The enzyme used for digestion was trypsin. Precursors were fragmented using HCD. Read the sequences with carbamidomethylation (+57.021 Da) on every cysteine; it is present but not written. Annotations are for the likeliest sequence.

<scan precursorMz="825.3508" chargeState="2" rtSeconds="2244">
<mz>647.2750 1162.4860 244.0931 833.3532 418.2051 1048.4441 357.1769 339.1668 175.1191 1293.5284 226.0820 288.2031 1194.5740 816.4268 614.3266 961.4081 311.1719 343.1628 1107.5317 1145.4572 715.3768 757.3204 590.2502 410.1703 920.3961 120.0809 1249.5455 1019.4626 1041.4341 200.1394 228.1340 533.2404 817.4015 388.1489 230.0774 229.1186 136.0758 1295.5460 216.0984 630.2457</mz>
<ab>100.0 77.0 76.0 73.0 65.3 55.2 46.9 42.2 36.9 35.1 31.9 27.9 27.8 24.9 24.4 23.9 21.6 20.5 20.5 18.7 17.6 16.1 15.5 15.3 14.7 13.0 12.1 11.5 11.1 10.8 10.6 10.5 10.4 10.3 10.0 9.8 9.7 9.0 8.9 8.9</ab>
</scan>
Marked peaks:
175.1191: y1
418.2051: y4
590.2502: y6
647.2750: y7
833.3532: y8
961.4081: y9
1048.4441: y10
1162.4860: y11
1293.5284: y12
244.0931: b2
357.1769: b3
630.2457: y7-NH3
1145.4572: y11-NH3
226.0820: b2-H2O
339.1668: b3-H2O
216.0984: a2
200.1394: int. NL-CO
228.1340: int. NL
230.0774: int. GGD
Potential peptides:
#1 ENLMNSQWGGDGGER (confidence 0.99)
Calculated mass: 1648.6900 Da | Precursor mass error: -1.8 ppm | Explained intensity: 69% | Backbone bonds with an ion: 10 of 14 | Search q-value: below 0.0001 | Precursor neutral mass: 1648.687 Da | Order taken from the database: E1-N2, G10-D11, G12-E14
Likely interfering peptide: IDNLSYQTTPNDLR (2+, m/z 825.41): b2 229.1186, y2 288.2031, b3 343.1628, y5 614.3266, y6 715.3768, y7 816.4268, y10 1194.5740